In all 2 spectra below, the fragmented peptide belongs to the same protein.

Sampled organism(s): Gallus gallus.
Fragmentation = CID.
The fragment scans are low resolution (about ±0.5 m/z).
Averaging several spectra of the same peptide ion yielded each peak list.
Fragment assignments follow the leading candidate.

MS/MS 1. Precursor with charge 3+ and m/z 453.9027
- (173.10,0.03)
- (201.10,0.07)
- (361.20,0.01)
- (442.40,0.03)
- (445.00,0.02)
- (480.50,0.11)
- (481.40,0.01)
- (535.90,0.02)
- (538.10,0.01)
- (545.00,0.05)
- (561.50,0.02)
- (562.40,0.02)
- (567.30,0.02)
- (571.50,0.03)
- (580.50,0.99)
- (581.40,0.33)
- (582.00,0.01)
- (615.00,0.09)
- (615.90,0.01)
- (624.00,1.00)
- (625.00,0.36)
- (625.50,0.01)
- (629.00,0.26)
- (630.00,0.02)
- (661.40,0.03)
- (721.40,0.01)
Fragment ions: 721.40 is y6, 480.50 is y8(2+) +TH, 545.00 is y9(2+) +E, 580.50 is y10(2+) +A, 624.00 is y11(2+) +S, 201.10 is b2 +IS, 535.90 is y9-H2O(2+), 571.50 is y10-H2O(2+), 615.00 is y11-H2O(2+), 173.10 is a2
Interpretation: ISAETHC[Carbamidomethyl]SILTK - 99%

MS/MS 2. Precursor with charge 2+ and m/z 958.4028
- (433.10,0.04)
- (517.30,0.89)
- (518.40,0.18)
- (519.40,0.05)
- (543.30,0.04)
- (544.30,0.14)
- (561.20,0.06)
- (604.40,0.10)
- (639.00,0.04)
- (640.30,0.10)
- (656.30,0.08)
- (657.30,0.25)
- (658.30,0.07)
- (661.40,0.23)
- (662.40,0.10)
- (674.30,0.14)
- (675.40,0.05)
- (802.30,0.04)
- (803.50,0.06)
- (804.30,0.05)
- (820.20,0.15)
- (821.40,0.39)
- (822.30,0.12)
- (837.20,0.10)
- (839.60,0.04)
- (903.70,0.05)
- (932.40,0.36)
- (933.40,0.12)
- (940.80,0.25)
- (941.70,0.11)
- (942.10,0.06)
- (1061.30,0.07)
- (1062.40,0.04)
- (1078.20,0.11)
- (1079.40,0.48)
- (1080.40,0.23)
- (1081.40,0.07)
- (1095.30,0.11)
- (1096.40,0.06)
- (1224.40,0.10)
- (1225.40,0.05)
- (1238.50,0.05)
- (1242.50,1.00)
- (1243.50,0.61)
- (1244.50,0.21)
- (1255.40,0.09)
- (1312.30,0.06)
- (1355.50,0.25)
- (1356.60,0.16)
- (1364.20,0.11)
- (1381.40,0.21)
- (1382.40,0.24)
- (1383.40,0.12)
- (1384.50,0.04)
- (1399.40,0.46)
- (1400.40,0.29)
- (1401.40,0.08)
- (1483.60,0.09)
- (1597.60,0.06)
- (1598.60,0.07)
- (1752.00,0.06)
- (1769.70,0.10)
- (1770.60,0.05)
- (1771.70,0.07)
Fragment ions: 517.30 is y4, 604.40 is y5 +S, 661.40 is y6 +G, 821.40 is y7 +C[Carbamidomethyl], 1079.40 is y9 +EE, 1242.50 is y10 +Y, 1355.50 is y11 +I, 1483.60 is y12 +Q, 1597.60 is y13 +N, 433.10 is b4, 561.20 is b5 +Q, 674.30 is b6 +I, 1095.30 is b9 +YEE, 1255.40 is b10 +C[Carbamidomethyl], 1399.40 is b12 +GS, 1769.70 is b15 +PC[Carbamidomethyl]I, 803.50 is y7-H2O, 932.40 is y8-H2O, 1061.30 is y9-H2O, 1224.40 is y10-H2O, 543.30 is b5-H2O, 544.30 is b5-NH3, 656.30 is b6-H2O, 657.30 is b6-NH3, 820.20 is b7-NH3, 1238.50 is b10-NH3, 1382.40 is b12-NH3, 518.40 is y4 M+1, 658.30 is b6-NH3 M+1, 662.40 is y6 M+1, 675.40 is b6 M+1, 822.30 is y7 M+1, 1080.40 is y9 M+1, 1096.40 is b9 M+1, 1243.50 is y10 M+1, 1356.60 is y11 M+1, 1383.40 is b12-NH3 M+1, 1400.40 is b12 M+1, 1598.60 is y13 M+1, 1770.60 is b15 M+1
Interpretation: C[Carbamidomethyl]SANQIYEEC[Carbamidomethyl]GSPC[Carbamidomethyl]IK - 99%

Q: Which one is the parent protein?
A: Mucin-6 (MUC6, F1NBL0).

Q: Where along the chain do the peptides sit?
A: CSANQIYEECGSPCIK (257-272), ISAETHCSILTK (541-552).

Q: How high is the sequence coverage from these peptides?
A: 28 of 1185 residues; coverage 2%.